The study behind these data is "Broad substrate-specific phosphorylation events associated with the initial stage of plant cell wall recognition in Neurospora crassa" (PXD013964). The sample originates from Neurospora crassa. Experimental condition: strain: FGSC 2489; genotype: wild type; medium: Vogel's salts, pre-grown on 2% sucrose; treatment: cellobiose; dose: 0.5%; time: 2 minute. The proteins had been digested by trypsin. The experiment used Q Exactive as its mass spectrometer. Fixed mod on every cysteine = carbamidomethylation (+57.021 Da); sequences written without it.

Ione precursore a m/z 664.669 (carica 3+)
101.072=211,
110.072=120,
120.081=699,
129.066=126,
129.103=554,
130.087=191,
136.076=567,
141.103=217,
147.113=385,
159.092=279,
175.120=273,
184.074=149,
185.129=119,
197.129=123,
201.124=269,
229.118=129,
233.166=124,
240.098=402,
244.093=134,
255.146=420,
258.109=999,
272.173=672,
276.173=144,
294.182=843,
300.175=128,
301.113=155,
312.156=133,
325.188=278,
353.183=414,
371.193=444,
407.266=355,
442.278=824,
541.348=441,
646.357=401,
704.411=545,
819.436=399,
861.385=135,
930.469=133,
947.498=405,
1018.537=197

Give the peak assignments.
175.12 y1 +R
272.17 y2 +P
442.28 y4 +GI
541.35 y5 +V
704.41 y6 +Y
819.44 y7 +D
947.50 y8 +Q
1018.54 y9 +A
300.18 b2 +LW
861.39 b7
255.15 y2-NH3
930.47 y8-NH3
185.13 int LA
244.09 int QD
301.11 int NDA
101.07 imm(Q)
120.08 imm(F)
136.08 imm(Y)
159.09 imm(W)

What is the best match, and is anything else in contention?
LWNDAFNLAQDYVGIPR
Estimated confidence: firm

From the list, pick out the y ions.
y1, y2, y4, y5, y6, y7, y8 and y9.

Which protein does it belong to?
Malate synthase, glyoxysomal (acu-9, P28345), residues 226 to 242.

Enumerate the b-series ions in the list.
b2 and b7.